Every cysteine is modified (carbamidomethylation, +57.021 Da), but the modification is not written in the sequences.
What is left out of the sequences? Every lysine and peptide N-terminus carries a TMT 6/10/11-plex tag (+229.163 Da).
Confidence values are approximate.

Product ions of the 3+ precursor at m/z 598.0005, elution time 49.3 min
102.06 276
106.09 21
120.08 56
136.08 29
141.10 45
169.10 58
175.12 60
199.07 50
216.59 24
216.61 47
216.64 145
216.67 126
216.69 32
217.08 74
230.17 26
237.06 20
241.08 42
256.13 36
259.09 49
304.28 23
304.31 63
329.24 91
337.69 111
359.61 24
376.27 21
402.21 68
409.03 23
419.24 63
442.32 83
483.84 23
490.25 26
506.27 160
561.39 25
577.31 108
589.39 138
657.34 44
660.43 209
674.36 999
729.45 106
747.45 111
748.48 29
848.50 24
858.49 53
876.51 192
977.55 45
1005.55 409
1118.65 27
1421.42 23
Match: VLFASEEIPASPFR [very high]
PTMs: only the fixed ones
Molecular formula: C81[13C]4H131N18[15N]O23
Mass error: +1.5 ppm
Intensity explained: 80%
Backbone bonds with an ion: 11 of 13
Protein match: Filamin B (Flnb, A0A0G2JXT8)
Measured neutral mass: 1790.980 Da
Order not fixed by the main ion series: S5-E6, P12-F13
Assigned peaks:
y6 674.36
b7 1005.55
imm(E) 102.06
b4 660.43
b6 876.51
y4 506.27
b3 589.39
y6++ 337.69
y5 577.31
b5-H2O 729.45
b1 329.24
b2 442.32
int(SE) 217.08
y3-NH3 402.21
y3 419.24
y1 175.12
int(PA) 169.10
imm(F) 120.08
b6-H2O 858.49
int(SE-H2O) 199.07
int(EE) 259.09
int(PA-CO) 141.10
y6-NH3 657.34
int(EE-H2O) 241.08
int(PAS) 256.13
whole tag 230.17
a6 848.50

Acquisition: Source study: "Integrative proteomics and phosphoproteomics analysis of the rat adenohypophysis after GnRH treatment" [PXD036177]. The biological material was derived from Rattus norvegicus. Recorded for this sample: material: adenohypophysis; multiplexed conditions: negative control and GnRH (gonadorelin) treated. Cleaved with trypsin. Data were collected with HCD fragmentation on Q Exactive HF.